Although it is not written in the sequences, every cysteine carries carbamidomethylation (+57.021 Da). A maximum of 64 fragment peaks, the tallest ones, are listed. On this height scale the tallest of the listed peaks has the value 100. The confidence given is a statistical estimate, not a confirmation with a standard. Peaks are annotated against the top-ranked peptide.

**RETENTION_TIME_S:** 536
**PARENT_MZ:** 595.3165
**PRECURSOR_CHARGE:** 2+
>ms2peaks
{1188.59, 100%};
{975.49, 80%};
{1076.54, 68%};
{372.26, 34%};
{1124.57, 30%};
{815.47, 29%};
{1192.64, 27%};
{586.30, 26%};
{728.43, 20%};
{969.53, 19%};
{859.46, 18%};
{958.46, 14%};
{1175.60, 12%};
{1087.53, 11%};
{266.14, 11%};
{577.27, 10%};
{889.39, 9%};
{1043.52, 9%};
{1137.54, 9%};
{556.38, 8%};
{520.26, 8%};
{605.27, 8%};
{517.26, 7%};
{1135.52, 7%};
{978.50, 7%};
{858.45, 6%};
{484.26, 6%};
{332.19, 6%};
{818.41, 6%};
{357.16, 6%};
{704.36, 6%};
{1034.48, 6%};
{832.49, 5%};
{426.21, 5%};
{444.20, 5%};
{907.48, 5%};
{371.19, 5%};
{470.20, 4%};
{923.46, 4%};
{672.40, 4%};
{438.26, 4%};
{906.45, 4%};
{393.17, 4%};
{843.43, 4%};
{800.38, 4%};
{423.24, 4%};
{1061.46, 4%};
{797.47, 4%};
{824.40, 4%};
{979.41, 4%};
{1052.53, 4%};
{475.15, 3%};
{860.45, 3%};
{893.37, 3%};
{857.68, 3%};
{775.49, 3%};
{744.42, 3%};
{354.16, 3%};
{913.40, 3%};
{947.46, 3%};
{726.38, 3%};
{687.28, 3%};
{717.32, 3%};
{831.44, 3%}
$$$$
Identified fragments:
mz,ion
372.26,y3 +PKK
556.38,y5 +AL
728.43,y7 +GD
815.47,y8 +S
975.49,y9 +C
1076.54,y10 +T
1043.52,b10
797.47,y8-18
958.46,y9-17
357.16,b3-18
444.20,b4-18
687.28,b7-18
800.38,b8-18
586.30,parent-18^2+
ID: ITCSGDALPKK 99%
Explained intensity: 42%
Bonds covered: 7 of 10
Protein: Immunoglobulin lambda variable 3-10 (IGLV3-10, A0A075B6K4)
Position in protein: 39-49
Protein's organism: Homo sapiens
Stretches of unproven order: G5-D6, A7-L8, P9-K10

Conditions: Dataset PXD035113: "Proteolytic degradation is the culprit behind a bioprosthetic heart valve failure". The biological source of the sample is Homo sapiens. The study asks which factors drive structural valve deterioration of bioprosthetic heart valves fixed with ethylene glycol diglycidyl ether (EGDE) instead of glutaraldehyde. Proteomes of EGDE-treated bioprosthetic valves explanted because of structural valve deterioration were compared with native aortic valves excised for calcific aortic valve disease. The proteins were cleaved with trypsin. Tandem mass spectra were obtained on maXis.